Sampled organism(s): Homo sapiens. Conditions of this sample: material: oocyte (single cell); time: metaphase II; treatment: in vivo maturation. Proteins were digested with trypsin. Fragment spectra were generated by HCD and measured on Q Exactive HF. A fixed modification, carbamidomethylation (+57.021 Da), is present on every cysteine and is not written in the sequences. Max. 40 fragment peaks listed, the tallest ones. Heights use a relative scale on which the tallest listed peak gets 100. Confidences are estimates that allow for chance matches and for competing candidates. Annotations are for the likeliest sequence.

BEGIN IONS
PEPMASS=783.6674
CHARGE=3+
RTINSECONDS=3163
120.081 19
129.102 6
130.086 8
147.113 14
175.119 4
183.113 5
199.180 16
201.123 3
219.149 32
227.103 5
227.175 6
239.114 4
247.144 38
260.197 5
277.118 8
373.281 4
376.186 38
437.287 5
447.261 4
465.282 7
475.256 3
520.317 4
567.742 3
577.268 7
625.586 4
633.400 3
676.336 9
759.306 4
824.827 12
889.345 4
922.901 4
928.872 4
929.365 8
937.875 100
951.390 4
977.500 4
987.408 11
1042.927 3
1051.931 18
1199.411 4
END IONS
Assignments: no ion series assigned
Likeliest peptide: unidentified
Precursor neutral mass: 2347.980 Da